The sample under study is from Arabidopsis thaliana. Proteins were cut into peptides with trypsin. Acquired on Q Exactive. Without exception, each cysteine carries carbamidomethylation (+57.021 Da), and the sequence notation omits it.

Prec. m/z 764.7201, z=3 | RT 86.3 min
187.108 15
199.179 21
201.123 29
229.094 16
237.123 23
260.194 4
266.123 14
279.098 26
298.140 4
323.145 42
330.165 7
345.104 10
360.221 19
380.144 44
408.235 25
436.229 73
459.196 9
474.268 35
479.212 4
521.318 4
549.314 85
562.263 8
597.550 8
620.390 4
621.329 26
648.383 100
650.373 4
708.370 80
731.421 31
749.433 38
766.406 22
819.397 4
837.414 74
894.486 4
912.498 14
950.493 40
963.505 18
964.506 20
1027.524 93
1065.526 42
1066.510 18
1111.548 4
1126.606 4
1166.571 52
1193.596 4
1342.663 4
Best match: GAHGIIVTYDVTDLESFNNVK (0.99)
Molecular formula: C102H158N26O34
Theoretical neutral mass: 2291.1434 Da
Precursor error: -2.1 ppm
Cleavages seen: 16 of 20
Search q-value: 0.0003
Observed mass: 2291.138 Da
Order not shown by the fragments: G1-H3, N19-K21
Peak assignments:
360.221: y3
474.268: y4
621.329: y5
708.370: y6
837.414: y7
950.493: y8
1065.526: y9
1166.571: y10
266.123: b3
323.145: b4
436.229: b5
549.314: b6
648.383: b7
749.433: b8
912.498: b9
1027.524: b10
1126.606: b11
1342.663: b13
819.397: y7-H2O
731.421: b8-H2O
894.486: b9-H2O
408.235: a5
521.318: a6
620.390: a7
201.123: int. VT
229.094: int. NN
279.098: int. YD
330.165: int. TDL
380.144: int. TYD
479.212: int. VTYD